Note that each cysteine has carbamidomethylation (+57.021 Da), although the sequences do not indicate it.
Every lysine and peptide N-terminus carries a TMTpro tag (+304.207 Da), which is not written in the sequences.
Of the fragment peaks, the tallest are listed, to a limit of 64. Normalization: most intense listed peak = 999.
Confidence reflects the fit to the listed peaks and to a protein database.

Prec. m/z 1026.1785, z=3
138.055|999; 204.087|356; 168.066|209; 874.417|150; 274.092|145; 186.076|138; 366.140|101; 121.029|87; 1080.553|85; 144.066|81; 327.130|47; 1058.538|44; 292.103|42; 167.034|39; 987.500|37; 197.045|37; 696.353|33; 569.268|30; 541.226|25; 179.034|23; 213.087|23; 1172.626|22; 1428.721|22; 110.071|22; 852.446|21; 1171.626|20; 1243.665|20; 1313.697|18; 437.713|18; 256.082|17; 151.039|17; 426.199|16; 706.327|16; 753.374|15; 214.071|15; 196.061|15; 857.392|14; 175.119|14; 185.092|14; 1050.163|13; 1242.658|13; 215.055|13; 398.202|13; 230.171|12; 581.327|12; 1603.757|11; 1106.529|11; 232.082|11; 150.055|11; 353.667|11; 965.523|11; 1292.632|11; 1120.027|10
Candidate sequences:
- NISDGFDGIPDNVDAALALPAHSYSGR (confidence 0.90)
Modified residues: only the fixed ones | Molecular formula: C128[13C]7H207N35[15N]2O45 | Share of listed intensity explained: 15% | Bonds covered: 10 of 26 | From protein: Vitronectin (VTN, P04004) | Position in protein: 242-268 | Protein's organism: Homo sapiens | Observed mass: 3075.514 Da
Fragment annotation: y1 (175.119), y5 (569.268), y6 (706.327), y6^2+ (353.667), y8 (874.417), y8^2+ (437.713), y9 (987.500), y10 (1058.538), y11 (1171.626), y12 (1242.658), y13 (1313.697), y14 (1428.721), y8-17 (857.392), imm(H) (110.071), y11 iso1 (1172.626), y12 iso1 (1243.665)

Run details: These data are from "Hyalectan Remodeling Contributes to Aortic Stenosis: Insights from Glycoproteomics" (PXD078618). Sample species: Homo sapiens. The protein sample was treated with trypsin for digestion. MS2 spectra: HCD, acquired on Orbitrap Ascend.